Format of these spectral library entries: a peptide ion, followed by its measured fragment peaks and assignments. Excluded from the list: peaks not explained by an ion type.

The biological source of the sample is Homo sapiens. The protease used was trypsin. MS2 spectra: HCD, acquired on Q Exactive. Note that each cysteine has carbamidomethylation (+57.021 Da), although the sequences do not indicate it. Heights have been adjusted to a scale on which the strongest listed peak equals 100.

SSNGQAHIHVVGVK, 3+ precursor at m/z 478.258
629.853 [100] (y12^2)
129.102 [91] (y1-H2O)
110.071 [91] (H immonium)
147.076 [76] (a2)
147.112 [59] (y1)
472.587 [57] (prec-NH3^3)
175.071 [51] (b2)
472.255 [49] (prec-H2O^3)
130.086 [48] (y1-NH3)
572.832 [41] (y11^2)
303.203 [20] (y3)
402.270 [19] (y4)
673.371 [18] (y13^2)
621.337 [16] (y12-NH3^2)
638.399 [16] (y6)
251.150 [13] (int HI)
420.239 [12] (y12^3)
223.154 [11] (int HI-CO)
751.483 [10] (y7)
209.103 [10] (int AH)
237.134 [10] (int HV)
157.060 [9] (b2-H2O)
186.087 [9] (int GQ)
449.247 [9] (y13^3)
444.773 [9] (y8^2)
209.141 [8] (int HV-CO)
501.339 [8] (y5)
888.534 [8] (y8)
246.181 [7] (y2)
664.861 [7] (y13-NH3^2)
300.129 [7] (int NGQ)
322.185 [7] (int AHI)
959.576 [6] (y9)
202.082 [6] (int SN)
181.108 [5] (int AH-CO)
Posterior probability: 0.99